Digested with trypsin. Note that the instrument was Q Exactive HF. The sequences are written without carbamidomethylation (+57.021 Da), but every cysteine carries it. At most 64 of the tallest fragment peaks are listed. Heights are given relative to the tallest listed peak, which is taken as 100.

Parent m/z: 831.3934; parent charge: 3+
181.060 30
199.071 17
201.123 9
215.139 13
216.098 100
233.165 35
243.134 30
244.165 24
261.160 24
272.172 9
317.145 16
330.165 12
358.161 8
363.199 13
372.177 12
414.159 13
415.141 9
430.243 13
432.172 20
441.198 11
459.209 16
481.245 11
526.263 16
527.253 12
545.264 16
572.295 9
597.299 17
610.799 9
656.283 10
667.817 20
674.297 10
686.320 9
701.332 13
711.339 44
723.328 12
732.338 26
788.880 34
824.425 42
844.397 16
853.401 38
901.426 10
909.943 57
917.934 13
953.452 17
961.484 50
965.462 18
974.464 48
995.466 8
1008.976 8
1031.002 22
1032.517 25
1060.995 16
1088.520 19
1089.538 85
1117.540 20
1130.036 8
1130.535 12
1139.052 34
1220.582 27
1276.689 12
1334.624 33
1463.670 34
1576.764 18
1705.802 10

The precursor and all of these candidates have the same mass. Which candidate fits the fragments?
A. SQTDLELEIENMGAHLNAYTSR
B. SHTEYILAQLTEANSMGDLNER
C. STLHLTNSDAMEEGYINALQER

Choose A, SQTDLELEIENMGAHLNAYTSR. A count of matched b and y ions gives 28 for A, 0 for B and 1 for C.

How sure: confident, 99%
What each peak is: 216.098 b2 | 1089.538 y10 | 909.943 y16^2+ | 961.484 y8 | 974.464 y17^2+ | 711.339 y6 | 824.425 y7 | 853.401 y15^2+ | 788.880 y14^2+ | 1139.052 y20^2+ | 1463.670 y13 | 1334.624 y12 | 243.134 int. LE | 1220.582 y11 | 732.338 y13^2+ | 1032.517 y9 | 1031.002 y18^2+ | 667.817 y12^2+ | 432.172 b4 | 1088.520 y19^2+ | 965.462 y17-H2O^2+ | 1576.764 y14 | 597.299 y5 | 199.071 b2-NH3 | 317.145 b3 | 459.209 int. TDLE | 844.397 y15-H2O^2+ | 526.263 y4 | 215.139 int. LE-CO | 414.159 b4-H2O | 363.199 y3 | 1130.535 y20-NH3^2+ | 372.177 int. ELE | 723.328 y13-H2O^2+ | 330.165 int. TDL | 481.245 y8^2+ | 1705.802 y15 | 901.426 y16-NH3^2+ | 656.283 b6-H2O | 674.297 b6 | 610.799 y11^2+ | 415.141 b4-NH3 | 358.161 int. DLE | 1130.036 y20-H2O^2+